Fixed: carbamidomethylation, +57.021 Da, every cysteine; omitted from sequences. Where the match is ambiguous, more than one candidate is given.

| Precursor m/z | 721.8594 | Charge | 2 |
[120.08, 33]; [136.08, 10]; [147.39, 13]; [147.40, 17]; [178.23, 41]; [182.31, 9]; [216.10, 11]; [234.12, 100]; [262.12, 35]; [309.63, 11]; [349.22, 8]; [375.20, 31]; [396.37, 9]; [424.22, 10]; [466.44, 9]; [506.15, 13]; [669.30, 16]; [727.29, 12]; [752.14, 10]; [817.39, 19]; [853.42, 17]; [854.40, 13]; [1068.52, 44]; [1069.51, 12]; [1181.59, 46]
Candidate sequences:
#1 NFLNTALNMYNK 90%
Calculated mass: 1441.7024 Da
Precursor error: +1.3 ppm
Explained intensity: 64%
Protein match: Uncharacterized protein LOC113504100 isoform X1 (LOC113504100, A0A7E5WPC8)
Residues: 959-970
Assignments:
120.08,imm F
136.08,imm Y
216.10,int(NT)
234.12,a(2)
262.12,b(2)
375.20,b(3)
424.22,y(3)
669.30,y(5)
853.42,y(7)
1068.52,y(9)
1181.59,y(10)

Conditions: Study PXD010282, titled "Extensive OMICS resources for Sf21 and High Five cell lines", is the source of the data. Species listed for the study: Spodoptera frugiperda and Trichoplusia ni. Experimental condition: strain: High Five; material: cells; extract: tryptic peptides, high pH reversed-phase prefractionated; method: MaxQuant Andromeda peak list, HCD FTMS. Protein digestion was performed with trypsin. Fragments with a clear isotope pattern were recalculated as singly charged ions.